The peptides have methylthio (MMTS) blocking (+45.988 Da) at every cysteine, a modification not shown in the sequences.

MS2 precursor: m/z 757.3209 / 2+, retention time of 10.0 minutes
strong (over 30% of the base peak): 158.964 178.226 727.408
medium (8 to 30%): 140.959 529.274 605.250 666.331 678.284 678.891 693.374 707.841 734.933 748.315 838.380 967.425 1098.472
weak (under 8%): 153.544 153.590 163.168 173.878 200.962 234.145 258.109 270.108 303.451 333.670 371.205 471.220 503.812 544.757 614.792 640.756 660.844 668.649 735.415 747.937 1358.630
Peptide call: ASEQMEGDHSAHSK 0.99
Mods: none | Molecular formula: C59H92N20O25S | Calculated monoisotopic mass: 1512.6263 Da | Precursor error: +0.6 ppm | Matched intensity: 31% | Bond coverage: 8 of 13 | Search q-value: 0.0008 | Source protein: G patch domain-containing protein 8 (Gpatch8, A2A6A1) | Protein positions: 416-429 | Precursor neutral mass: 1512.627 Da | Residues the ladder does not order: A1-S2, E3-Q4, G7-D8, S10-A11, S13-K14
Assigned peaks: 234.145 y2, 270.108 b3-H2O, 371.205 y3, 529.274 y5, 605.250 y11-NH3²⁺, 640.756 b12²⁺, 666.331 y6, 678.284 y12²⁺, 748.315 p-H2O²⁺, 838.380 y8, 967.425 y9, 1098.472 y10

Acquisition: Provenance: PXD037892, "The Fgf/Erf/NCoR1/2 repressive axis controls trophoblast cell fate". The sample was prepared from Mus musculus. Sample conditions: strain: TSGFP trophoblast stem cell line; material: trophoblast stem cells; genotype: Tbl1x-3xFlag overexpression; treatment: PD0325901; dose: 3 µM; extract: anti-FLAG co-immunoprecipitation of nuclear extract, on-bead digest; method: Orbitrap Fusion Lumos. enzyme=trypsin. Fragmentation used: HCD.